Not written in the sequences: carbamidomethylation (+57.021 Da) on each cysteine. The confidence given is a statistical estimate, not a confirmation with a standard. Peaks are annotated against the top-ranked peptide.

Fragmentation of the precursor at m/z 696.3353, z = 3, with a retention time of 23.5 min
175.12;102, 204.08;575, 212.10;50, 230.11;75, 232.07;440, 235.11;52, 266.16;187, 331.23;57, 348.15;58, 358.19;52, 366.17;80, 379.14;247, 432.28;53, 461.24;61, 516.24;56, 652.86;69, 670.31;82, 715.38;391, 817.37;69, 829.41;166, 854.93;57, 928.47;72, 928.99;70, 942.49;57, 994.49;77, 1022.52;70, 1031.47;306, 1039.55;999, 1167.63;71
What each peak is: 175.12 [y1]; 715.38 [y6]; 358.19 [y6 2+]; 829.41 [y7]; 942.49 [y8]; 1039.55 [y9]; 1167.63 [y10]; 652.86 [y11 2+]; 854.93 [y15 2+]; 928.47 [y16 2+]; 232.07 [b2]; 379.14 [b3]; 1022.52 [y9-NH3]; 204.08 [a2]; 212.10 [int NP]; 235.11 [int FS]; 266.16 [int HK]
Sequence: CAFSTTDHKPINPGEKER [99%]
Modified residues: only the fixed ones
Elemental formula: C88H139N27O30S
Species: Dreissena polymorpha
Measured neutral mass: 2085.984 Da

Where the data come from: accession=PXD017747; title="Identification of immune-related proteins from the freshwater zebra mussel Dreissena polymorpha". Derived from Dreissena polymorpha. enzyme=trypsin. Measurements were performed with Q Exactive HF as the instrument.